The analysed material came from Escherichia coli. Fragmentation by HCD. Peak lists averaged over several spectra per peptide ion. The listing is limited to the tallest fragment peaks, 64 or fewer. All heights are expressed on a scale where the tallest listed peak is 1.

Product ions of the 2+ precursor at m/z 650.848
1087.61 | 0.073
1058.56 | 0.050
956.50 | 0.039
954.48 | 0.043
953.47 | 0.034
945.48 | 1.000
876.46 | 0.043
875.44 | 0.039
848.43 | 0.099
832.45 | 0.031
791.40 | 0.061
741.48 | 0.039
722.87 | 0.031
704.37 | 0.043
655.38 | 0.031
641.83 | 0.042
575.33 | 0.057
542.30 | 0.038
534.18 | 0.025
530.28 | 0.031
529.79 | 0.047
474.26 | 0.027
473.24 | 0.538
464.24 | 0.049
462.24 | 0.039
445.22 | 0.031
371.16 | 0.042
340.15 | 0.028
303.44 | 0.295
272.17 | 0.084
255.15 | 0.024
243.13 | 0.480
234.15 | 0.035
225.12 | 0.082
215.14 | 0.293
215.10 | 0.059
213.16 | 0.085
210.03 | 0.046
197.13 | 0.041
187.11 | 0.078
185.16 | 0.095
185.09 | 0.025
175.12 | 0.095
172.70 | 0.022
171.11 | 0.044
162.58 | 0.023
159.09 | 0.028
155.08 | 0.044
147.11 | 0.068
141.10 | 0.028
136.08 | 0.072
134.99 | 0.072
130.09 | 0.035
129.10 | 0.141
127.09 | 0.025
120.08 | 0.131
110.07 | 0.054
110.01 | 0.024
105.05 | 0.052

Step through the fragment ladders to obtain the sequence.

With m/z 650.848 and charge 2+, the precursor has a neutral mass of 1299.681 Da.

y series, reading in from the C-terminus, initial value water plus a proton (19.018):
y1 175.12: +156.10 = R
y2 272.17: +97.05 = P
y3 462.24: +190.07 = W(+3.99)
y4 575.33: +113.09 = L/I
y5 704.37: +129.04 = E
y6 791.40: +87.03 = S
y7 848.43: +57.03 = G
y8 945.48: +97.05 = P
y9 1058.56: +113.08 = L/I
The gap from the last y ion to the whole peptide (MH+) is 242.13, which corresponds to perhaps E + L/I, or K + N (order unknown)

From these steps alone: (242.13 Da)LPGSELW[Trp->Kynurenin]PR. Read L as L or I.

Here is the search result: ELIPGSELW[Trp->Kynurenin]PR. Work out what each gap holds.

The gap of 242.13 is EL, calculated 242.127.
Whole peptide: calculated 1299.682 Da, measured 1299.681.

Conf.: 99%
Identified fragments: 175.12 [y1], 272.17 [y2], 462.24 [y3], 575.33 [y4], 704.37 [y5], 791.40 [y6], 848.43 [y7], 945.48 [y8], 473.24 [y8²⁺], 1058.56 [y9], 529.79 [y9²⁺], 243.13 [b2], 255.15 [y2-NH3], 445.22 [y3-NH3], 464.24 [y8-H2O²⁺], 225.12 [b2-H2O], 215.14 [a2], 127.09 [int PG-CO], 155.08 [int PG], 371.16 [int PGSE], 159.09 [imm(W)]